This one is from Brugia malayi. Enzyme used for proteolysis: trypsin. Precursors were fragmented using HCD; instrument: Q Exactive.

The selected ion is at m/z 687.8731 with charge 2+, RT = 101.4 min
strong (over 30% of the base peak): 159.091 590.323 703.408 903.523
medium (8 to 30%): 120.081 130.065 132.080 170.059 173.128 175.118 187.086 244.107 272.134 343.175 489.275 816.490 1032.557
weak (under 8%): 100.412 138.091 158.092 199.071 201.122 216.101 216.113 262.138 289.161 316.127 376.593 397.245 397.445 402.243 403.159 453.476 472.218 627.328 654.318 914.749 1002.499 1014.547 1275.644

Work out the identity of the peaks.
175.118 = y_1 | 289.161 = y_2 | 402.243 = y_3 | 489.275 = y_4 | 590.323 = y_5 | 703.408 = y_6 | 816.490 = y_7 | 903.523 = y_8 | 1032.557 = y_9 | 343.175 = b_3 | 472.218 = b_4 | 158.092 = y_1-NH3 | 272.134 = y_2-NH3 | 1014.547 = y_9-H2O | 654.318 = b_6-H2O | 173.128 = int. SL-CO | 201.122 = int. SL | 216.113 = int. GW-CO | 244.107 = int. GW | 316.127 = int. WE | 403.159 = int. WES | 159.091 = immonium W

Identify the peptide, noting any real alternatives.
VGWESLLTSINR
How sure: firm, 99%